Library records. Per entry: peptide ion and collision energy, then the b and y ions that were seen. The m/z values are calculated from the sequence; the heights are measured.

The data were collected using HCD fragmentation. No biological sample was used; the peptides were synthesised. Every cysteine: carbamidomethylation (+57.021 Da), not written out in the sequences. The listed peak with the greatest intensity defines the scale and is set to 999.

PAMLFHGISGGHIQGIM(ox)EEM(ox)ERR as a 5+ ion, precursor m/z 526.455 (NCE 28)
(166.114,255) <y2++>
(169.097,397) <b2>
(175.119,71) <y1>
(300.138,133) <b3>
(304.153,68) <y4++>
(331.220,31) <y2>
(349.178,548) <b6++>
(368.674,158) <y5++>
(377.689,384) <b7++>
(402.534,390) <b12+++>
(413.222,213) <b4>
(434.231,82) <b8++>
(440.229,123) <b13+++>
(475.227,188) <y11+++>
(482.915,186) <b14+++>
(501.922,50) <b15+++>
(506.713,28) <y7++>
(520.913,117) <y12+++>
(534.768,120) <b11++>
(539.617,49) <b16+++>
(539.921,40) <y13+++>
(558.928,83) <y14+++>
(560.290,380) <b5>
(587.938,620) <y15+++>
(591.766,557) <y9++>
(603.298,579) <b12++>
(607.298,46) <y4>
(625.633,268) <y16+++>
(631.643,44) <b18+++>
(644.640,999) <y17+++>
(655.795,649) <y10++>
(690.327,255) <y18+++>
(697.349,74) <b6>
(712.337,259) <y11++>
(739.349,105) <y19+++>
(754.370,85) <b7>
(777.044,91) <y20+++>
(837.888,46) <y14++>
(881.404,81) <y15++>
(1068.530,74) <b11>

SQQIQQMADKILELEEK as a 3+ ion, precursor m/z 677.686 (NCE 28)
(147.113,135) <y1>
(216.098,783) <b2>
(276.155,142) <y2>
(344.156,297) <b3>
(405.198,62) <y3>
(457.241,92) <b4>
(501.298,20) <y8++>
(518.282,125) <y4>
(558.811,19) <y9++>
(585.299,39) <b5>
(594.330,71) <y10++>
(647.325,137) <y5>
(659.850,107) <y11++>
(713.358,17) <b6>
(723.879,113) <y12++>
(757.388,16) <b13++>
(760.409,233) <y6>
(787.908,433) <y13++>
(844.450,656) <y14++>
(873.493,83) <y7>
(908.480,999) <y15++>
(1001.588,58) <y8>
(1116.615,55) <y9>
(1187.652,74) <y10>
(1318.692,42) <y11>

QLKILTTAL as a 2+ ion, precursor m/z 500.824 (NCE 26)
(132.102,999) <y1>
(203.139,805) <y2>
(242.150,75) <b2>
(304.187,138) <y3>
(399.758,178) <b7++>
(405.234,68) <y4>
(435.276,179) <b8++>
(483.329,103) <b4>
(596.413,111) <b5>
(697.461,155) <b6>
(759.497,180) <y7>
(798.508,352) <b7>
(869.545,382) <b8>

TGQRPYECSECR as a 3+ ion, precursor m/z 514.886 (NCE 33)
(159.076,197) <b2>
(175.119,83) <y1>
(222.122,34) <b4++>
(270.648,27) <b5++>
(335.150,288) <y2>
(356.131,67) <y5++>
(416.701,75) <b7++>
(443.236,126) <b4>
(464.192,145) <y3>
(496.716,38) <b8++>
(551.224,433) <y4>
(628.761,229) <y9++>
(684.769,88) <b11++>
(692.790,447) <y10++>
(703.352,139) <b6>
(711.255,464) <y5>
(721.301,999) <y11++>
(832.395,167) <b7>
(840.297,90) <y6>
(1003.361,46) <y7>
(1100.414,73) <y8>

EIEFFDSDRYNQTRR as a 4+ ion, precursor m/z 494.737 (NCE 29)
(175.119,53) <y1>
(216.638,2) <y3++>
(243.134,43) <b2>
(280.667,2) <y4++>
(331.849,40) <y7+++>
(337.688,3) <y5++>
(370.192,8) <y8+++>
(372.177,5) <b3>
(399.202,210) <y9+++>
(419.220,7) <y6++>
(432.268,3) <y3>
(437.545,345) <y10+++>
(486.568,952) <y11+++>
(497.270,55) <y7++>
(535.590,999) <y12+++>
(554.784,5) <y8++>
(578.605,953) <y13+++>
(598.300,34) <y9++>
(616.299,28) <y14+++>
(655.813,50) <y10++>
(674.369,4) <y5>
(729.348,49) <y11++>
(802.882,9) <y12++>

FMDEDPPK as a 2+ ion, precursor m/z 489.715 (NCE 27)
(147.113,33) <y1>
(244.166,85) <y2>
(279.116,146) <b2>
(341.218,999) <y3>
(394.143,72) <b3>
(416.181,24) <y7++>
(456.245,43) <y4>
(523.186,17) <b4>
(585.288,68) <y5>
(638.213,106) <b5>
(700.315,861) <y6>
(735.265,6) <b6>
(831.355,309) <y7>

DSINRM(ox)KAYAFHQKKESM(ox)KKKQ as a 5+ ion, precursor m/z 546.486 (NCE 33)
(147.076,999) <y1>
(203.066,513) <b2>
(275.171,246) <y2>
(383.218,236) <y6++>
(403.266,121) <y3>
(426.911,99) <y10+++>
(447.739,81) <y7++>
(466.735,243) <b8++>
(472.598,210) <y11+++>
(484.235,120) <b12+++>
(511.787,178) <y8++>
(531.361,100) <y4>
(545.300,290) <y13+++>
(548.266,143) <b9++>
(569.619,93) <b14+++>
(575.834,520) <y9++>
(586.294,155) <b5>
(599.654,516) <y14+++>
(623.333,662) <y15+++>
(639.864,273) <y10++>
(655.332,285) <b16+++>
(657.319,273) <b11++>
(684.342,102) <b17+++>
(708.393,365) <y11++>
(725.848,336) <b12++>
(817.446,193) <y13++>

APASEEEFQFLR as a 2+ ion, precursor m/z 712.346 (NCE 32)
(169.097,999) <b2>
(175.119,202) <y1>
(240.134,262) <b3>
(288.203,90) <y2>
(327.166,89) <b4>
(435.271,166) <y3>
(456.209,46) <b5>
(484.745,2) <y7++>
(563.330,138) <y4>
(585.251,26) <b6>
(592.783,3) <y9++>
(628.301,4) <y10++>
(676.828,358) <y11++>
(710.398,256) <y5>
(714.294,22) <b7>
(839.441,229) <y6>
(861.362,9) <b8>
(968.484,316) <y7>
(989.421,7) <b9>
(1097.526,214) <y8>
(1136.490,5) <b10>
(1184.558,563) <y9>
(1255.595,476) <y10>
(1352.648,25) <y11>

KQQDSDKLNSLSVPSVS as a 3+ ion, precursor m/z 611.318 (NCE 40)
(106.050,999) <y1>
(205.118,446) <y2>
(257.161,200) <b2>
(385.219,169) <b3>
(389.203,343) <y4>
(472.246,90) <b8++>
(500.246,319) <b4>
(529.267,91) <b9++>
(572.783,314) <b10++>
(587.278,95) <b5>
(672.841,235) <b12++>
(702.305,527) <b6>
(722.376,86) <b13++>
(775.420,97) <y8>
(830.400,187) <b7>
(943.484,111) <b8>
(1057.527,114) <b9>

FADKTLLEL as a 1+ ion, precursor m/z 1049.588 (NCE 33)
(219.113,213) <b2>
(334.140,403) <b3>
(462.235,629) <b4>
(563.282,999) <b5>
(676.366,634) <b6>
(716.455,76) <y6>
(789.451,435) <b7>
(918.493,187) <b8>

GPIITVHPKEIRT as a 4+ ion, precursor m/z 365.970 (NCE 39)
(120.066,29) <y1>
(155.081,309) <b2>
(268.166,46) <b3>
(323.698,30) <y5++>
(327.194,20) <y8+++>
(372.224,171) <y6++>
(389.251,434) <y3>
(440.754,172) <y7++>
(490.288,31) <y8++>
(518.293,213) <y4>
(540.812,39) <y9++>
(597.354,20) <y10++>
(646.388,227) <y5>
(743.441,999) <y6>
(880.500,93) <y7>
(979.568,19) <y8>

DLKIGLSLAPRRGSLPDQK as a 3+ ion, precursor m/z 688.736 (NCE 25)
(147.113,103) <y1>
(229.118,78) <b2>
(275.171,247) <y2>
(357.213,92) <b3>
(470.297,169) <b4>
(669.386,29) <y12++>
(712.902,63) <y13++>
(769.444,119) <y14++>
(797.955,849) <y15++>
(838.004,38) <b16++>
(854.497,999) <y16++>
(895.518,603) <b17++>
(918.544,226) <y17++>
(959.547,61) <b18++>

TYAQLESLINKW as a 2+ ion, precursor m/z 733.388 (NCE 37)
(205.097,93) <y1>
(265.118,999) <b2>
(333.192,345) <y2>
(336.155,223) <b3>
(447.235,337) <y3>
(464.214,94) <b4>
(560.319,149) <y4>
(577.298,54) <b5>
(673.403,58) <y5>
(760.435,143) <y6>
(889.478,122) <y7>
(1002.562,126) <y8>
(1130.620,35) <y9>
(1201.658,133) <y10>

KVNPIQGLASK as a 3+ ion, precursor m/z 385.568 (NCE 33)
(147.113,532) <y1>
(228.171,62) <b2>
(234.145,592) <y2>
(305.182,459) <y3>
(342.214,999) <b3>
(418.266,93) <y4>
(439.266,603) <b4>
(475.287,468) <y5>
(552.350,160) <b5>
(603.346,310) <y6>